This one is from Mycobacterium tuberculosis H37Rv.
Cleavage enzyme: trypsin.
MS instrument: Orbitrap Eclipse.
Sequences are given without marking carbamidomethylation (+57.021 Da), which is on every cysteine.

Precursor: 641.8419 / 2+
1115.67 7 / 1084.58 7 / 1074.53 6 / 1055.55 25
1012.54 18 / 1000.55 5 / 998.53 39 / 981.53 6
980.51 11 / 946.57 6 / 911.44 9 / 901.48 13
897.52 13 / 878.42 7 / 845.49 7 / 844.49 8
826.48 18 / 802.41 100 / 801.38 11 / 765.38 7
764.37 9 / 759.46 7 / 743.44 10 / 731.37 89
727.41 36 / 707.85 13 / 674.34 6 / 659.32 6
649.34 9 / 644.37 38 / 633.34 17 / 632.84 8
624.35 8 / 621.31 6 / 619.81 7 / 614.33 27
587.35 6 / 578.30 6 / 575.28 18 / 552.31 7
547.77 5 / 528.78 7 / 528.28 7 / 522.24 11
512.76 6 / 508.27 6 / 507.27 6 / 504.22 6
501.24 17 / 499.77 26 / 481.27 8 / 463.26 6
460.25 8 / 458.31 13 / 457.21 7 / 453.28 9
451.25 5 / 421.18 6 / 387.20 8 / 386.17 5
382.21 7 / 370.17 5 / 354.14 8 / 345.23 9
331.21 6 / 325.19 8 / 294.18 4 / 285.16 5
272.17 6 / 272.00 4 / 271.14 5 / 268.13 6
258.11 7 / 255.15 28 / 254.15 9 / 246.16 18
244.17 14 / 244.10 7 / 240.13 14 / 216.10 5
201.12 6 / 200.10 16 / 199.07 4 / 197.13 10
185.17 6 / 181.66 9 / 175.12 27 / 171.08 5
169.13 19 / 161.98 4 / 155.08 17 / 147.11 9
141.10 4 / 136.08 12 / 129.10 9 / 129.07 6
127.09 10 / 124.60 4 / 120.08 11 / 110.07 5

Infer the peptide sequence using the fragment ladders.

The precursor has m/z 641.8419 and charge 2+, which gives a neutral mass of 1281.669 Da.

Series: y; read from: C-terminus; start: water plus a proton (19.018):
y1 175.12: +156.10 = R
y(n) 331.21: +156.09 = a gap that may be R, or G + V (this step gives no order)
y(n) 460.25: +129.04 = E
y(n) 575.28: +115.03 = D
y(n) 674.34: +99.06 = V
y(n) 731.37: +57.03 = G
y(n) 802.41: +71.04 = A
y(n) 901.48: +99.07 = V
y(n) 998.53: +97.05 = P
y(n) 1055.55: +57.02 = G
From the last y ion to the whole peptide (MH+): 227.13 = a gap that may be A + R, or L/I + N, or Q + V (this step gives no order)

From the N-terminus, the b series, with one proton (1.007) as its origin:
b(n) 285.16: +284.15 = a gap that may be Q + R (this step gives no order)
b(n) 382.21: +97.05 = P
b(n) 481.27: +99.06 = V
b(n) 552.31: +71.04 = A

Sequence with mass gaps: <227.13>GPVAGVDE<156.09>R.

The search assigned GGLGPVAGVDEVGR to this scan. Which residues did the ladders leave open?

GGL weighs 227.127, for the gap of 227.13.
VG weighs 156.090, for the gap of 156.09.
Calculated mass 1281.668 Da; observed 1281.669 Da.

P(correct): 99%
Matched peaks:
| m/z | ion |
|---|---|
| 175.12 | y(1) |
| 254.15 | internal GPV |
| 285.16 | b(4) |
| 325.19 | internal GLGP |
| 331.21 | y(3) |
| 382.21 | b(5) |
| 451.25 | y(9)++ |
| 453.28 | a(6) |
| 460.25 | y(4) |
| 463.26 | b(6)-H2O |
| 481.27 | b(6) |
| 499.77 | y(10)++ |
| 528.28 | y(11)++ |
| 552.31 | b(7) |
| 575.28 | y(5) |
| 632.84 | prec-H2O++ |
| 633.34 | prec-NH3++ |
| 674.34 | y(6) |
| 731.37 | y(7) |
| 802.41 | y(8) |
| 901.48 | y(9) |
| 980.51 | y(10)-H2O |
| 998.53 | y(10) |
| 1055.55 | y(11) |